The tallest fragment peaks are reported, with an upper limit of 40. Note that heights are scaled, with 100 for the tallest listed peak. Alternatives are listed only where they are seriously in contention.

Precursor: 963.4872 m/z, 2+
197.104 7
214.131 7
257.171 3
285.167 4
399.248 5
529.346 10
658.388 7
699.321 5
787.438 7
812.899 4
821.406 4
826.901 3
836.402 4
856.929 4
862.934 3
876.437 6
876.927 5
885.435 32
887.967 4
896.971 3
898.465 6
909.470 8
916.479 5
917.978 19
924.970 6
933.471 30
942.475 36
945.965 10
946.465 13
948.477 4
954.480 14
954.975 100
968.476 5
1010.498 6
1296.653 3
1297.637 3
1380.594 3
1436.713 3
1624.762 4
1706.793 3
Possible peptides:
* GRAPC(cam)AGPSREEELAAVR - 0.90
Modified residues: carbamidomethylation on C5
Elemental formula: C78H132N28O27S
Calculated mass: 1924.9537 Da
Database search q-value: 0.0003
Source protein: Multiple myeloma tumor-associated protein 2 (MMTAG2, Q9BU76)
Measured neutral mass: 1924.960 Da
Order not shown by the fragments: G1-R2, P4-R10, L14-A16
What each peak is: y5 (529.346); y6 (658.388); y7 (787.438); y8 (916.479); y15^2 (821.406); y16^2 (856.929); b2 (214.131); b3 (285.167); b10 (1010.498); b13^2 (699.321); b16^2 (826.901); b17^2 (876.437); y8-H2O (898.465); y12-NH3 (1296.653); y15-NH3 (1624.762); y15-NH3^2 (812.899); b2-NH3 (197.104); b13-NH3 (1380.594); a3 (257.171); precursor-H2O^2 (954.480); precursor-NH3^2 (954.975)

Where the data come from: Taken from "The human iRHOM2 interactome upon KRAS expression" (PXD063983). The biological source of the sample is Homo sapiens. Conditions of this sample: material: cells (anti-HA immunoprecipitate); genotype: empty vector; treatment: GFP control; medium: DMEM high glucose with 10% FBS; extract: anti-HA pull-down, on-bead tryptic digest. Enzyme: trypsin. How were the spectra acquired? On Q Exactive, using HCD.